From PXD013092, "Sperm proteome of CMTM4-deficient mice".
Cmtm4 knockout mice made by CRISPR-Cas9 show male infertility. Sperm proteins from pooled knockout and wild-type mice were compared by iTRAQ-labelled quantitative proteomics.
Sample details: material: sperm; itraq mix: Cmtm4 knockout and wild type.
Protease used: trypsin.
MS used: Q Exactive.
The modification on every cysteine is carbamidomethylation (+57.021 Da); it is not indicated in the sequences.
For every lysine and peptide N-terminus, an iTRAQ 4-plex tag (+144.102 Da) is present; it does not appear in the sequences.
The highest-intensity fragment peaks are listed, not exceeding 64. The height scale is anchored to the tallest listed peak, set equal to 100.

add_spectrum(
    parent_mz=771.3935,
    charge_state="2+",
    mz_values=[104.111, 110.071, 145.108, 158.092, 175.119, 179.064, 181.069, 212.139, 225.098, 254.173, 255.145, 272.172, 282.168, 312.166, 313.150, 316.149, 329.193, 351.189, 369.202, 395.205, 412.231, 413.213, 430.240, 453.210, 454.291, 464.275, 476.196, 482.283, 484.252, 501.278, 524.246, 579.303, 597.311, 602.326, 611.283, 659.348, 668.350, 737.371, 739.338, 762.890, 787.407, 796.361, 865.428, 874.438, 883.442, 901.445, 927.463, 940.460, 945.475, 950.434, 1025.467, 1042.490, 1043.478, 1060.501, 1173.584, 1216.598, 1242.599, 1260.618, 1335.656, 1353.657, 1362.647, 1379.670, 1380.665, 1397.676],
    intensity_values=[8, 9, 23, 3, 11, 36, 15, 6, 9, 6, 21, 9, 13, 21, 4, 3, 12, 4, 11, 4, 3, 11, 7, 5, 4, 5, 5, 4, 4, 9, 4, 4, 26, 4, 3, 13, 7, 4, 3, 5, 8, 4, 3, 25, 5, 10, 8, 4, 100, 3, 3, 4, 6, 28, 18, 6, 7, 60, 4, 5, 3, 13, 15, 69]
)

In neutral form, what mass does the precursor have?
1540.772 Da, obtained as 2 × (m/z − 1.00728).

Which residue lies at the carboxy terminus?
Arginine (R).

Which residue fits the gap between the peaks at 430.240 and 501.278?
Delta = 71.038; match: alanine (A) (residue mass 71.037).

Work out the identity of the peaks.
immonium H (110.07), cleaved tag (145.11), y1-NH3 (158.09), y1 (175.12), a1 (254.17), y2-NH3 (255.15), y2 (272.17), b1 (282.17), y3-NH3 (312.17), int SLD (316.15), y3 (329.19), b2-H2O (351.19), b2 (369.20), y4-H2O (412.23), y4-NH3 (413.21), y4 (430.24), a3 (454.29), b3-H2O (464.28), b3 (482.28), y5-NH3 (484.25), y5 (501.28), b4-H2O (579.30), b4 (597.31), y6 (602.33), y7 (659.35), b5 (668.35), b6-H2O (737.37), y8 (787.41), b7-H2O (865.43), y9 (874.44), b7 (883.44), y10-H2O (927.46), b8 (940.46), y10 (945.48), y11-H2O (1042.49), y11-NH3 (1043.48), y11 (1060.50), y12 (1173.58), y13-H2O (1242.60), y13 (1260.62)

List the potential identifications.
HSLDASQGTATGPR - near certain, 99%

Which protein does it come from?
Pyruvate dehydrogenase protein X component, mitochondrial (Pdhx, Q8BKZ9), residues 195 to 208.

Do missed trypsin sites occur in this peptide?
No missed sites.

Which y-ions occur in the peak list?
y1, y2, y3, y4, y5, y6, y7, y8, y9, y10, y11, y12 and y13.